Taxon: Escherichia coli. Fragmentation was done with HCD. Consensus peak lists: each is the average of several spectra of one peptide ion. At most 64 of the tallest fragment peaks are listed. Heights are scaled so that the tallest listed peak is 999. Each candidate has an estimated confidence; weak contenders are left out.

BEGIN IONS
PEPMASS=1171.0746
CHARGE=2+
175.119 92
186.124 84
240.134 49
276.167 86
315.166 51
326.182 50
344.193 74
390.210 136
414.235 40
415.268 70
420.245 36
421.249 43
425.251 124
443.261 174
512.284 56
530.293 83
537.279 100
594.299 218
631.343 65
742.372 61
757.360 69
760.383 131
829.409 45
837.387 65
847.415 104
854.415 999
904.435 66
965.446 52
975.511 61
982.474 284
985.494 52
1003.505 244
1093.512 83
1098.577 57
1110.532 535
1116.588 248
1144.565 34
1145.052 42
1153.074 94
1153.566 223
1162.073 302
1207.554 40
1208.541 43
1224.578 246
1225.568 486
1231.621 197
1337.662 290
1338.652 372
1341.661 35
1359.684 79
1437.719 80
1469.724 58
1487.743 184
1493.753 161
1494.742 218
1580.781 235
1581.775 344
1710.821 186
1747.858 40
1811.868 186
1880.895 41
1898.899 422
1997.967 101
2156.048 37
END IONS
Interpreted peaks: 175.119 -> y1; 276.167 -> y2; 390.210 -> y3; 537.279 -> y4; 594.299 -> y5; 757.360 -> y6; 854.415 -> y7; 982.474 -> y8; 1110.532 -> y9; 1225.568 -> y10; 1338.652 -> y11; 1437.719 -> y12; 1494.742 -> y13; 1581.775 -> y14; 1710.821 -> y15; 1811.868 -> y16; 1898.899 -> y17; 1997.967 -> y18; 2156.048 -> y20; 186.124 -> b2; 344.193 -> b4; 443.261 -> b5; 530.293 -> b6; 631.343 -> b7; 760.383 -> b8; 847.415 -> b9; 904.435 -> b10; 1003.505 -> b11; 1116.588 -> b12; 1231.621 -> b13; 1359.684 -> b14; 1487.743 -> b15; 1747.858 -> b17; 837.387 -> y7-NH3; 965.446 -> y8-NH3; 1093.512 -> y9-NH3; 1207.554 -> y10-H2O; 1208.541 -> y10-NH3; 1880.895 -> y17-H2O; 326.182 -> b4-H2O; 425.251 -> b5-H2O; 512.284 -> b6-H2O; 742.372 -> b8-H2O; 829.409 -> b9-H2O; 985.494 -> b11-H2O; 1098.577 -> b12-H2O; 1341.661 -> b14-H2O; 1469.724 -> b15-H2O; 415.268 -> a5; 975.511 -> a11; 1162.073 -> precursor-H2O++
Putative peptide: GKGTVSTESGVLN(deam)QQPYGFNTR
Probability: 0.99
Molecular formula: C100H157N29O36 | Calculated monoisotopic mass: 2340.1346 Da | Bonds covered: 19 of 21 | Protein: Peroxiredoxin OsmC (osmC, P0C0L2) | Taxon: Escherichia coli | Order not fixed by the main ion series: G1-K2, G3-T4